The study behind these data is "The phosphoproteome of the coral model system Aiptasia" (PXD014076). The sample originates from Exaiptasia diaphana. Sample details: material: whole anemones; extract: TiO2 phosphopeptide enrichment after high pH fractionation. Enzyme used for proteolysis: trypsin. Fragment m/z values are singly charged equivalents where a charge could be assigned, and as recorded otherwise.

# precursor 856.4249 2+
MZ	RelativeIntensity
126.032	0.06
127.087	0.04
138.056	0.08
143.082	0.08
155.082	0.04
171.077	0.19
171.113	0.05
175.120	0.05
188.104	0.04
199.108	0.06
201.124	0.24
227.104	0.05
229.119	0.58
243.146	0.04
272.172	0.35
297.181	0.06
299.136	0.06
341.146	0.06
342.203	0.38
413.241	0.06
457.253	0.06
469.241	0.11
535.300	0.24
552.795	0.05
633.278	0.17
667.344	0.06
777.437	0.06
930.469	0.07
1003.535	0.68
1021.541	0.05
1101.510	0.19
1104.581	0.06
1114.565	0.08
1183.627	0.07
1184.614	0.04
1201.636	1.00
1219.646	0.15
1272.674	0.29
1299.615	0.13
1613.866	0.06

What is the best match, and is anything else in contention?
DLLAPTPENKPPS(+79.97)PR (prob. 99%)

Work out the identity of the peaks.
internal PT-CO (171.113) | y1 (175.120) | internal PT (199.108) | a2 (201.124) | internal PE (227.104) | b2 (229.119) | internal NK (243.146) | y2 (272.172) | internal PEN (341.146) | b3 (342.203) | b4 (413.241) | internal PENK (469.241) | y5-H3PO4 (535.300) | y10-H3PO4²⁺ (552.795) | y5 (633.278) | internal PTPENK (667.344) | y7-H3PO4 (777.437) | y9-H3PO4 (1003.535) | y9 (1101.510) | y10-H3PO4 (1104.581) | y11-H3PO4 (1201.636) | y12-H3PO4 (1272.674) | y11 (1299.615)

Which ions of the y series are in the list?
y1, y2, y5, y9 and y11.

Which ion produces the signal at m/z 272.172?
Ion y2 is the peak at m/z 272.172: the last 2 residues (PR), charge 1+.

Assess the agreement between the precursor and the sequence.
Referenced to the computed m/z of 856.4244, the error is +0.6 ppm.

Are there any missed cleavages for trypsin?
None.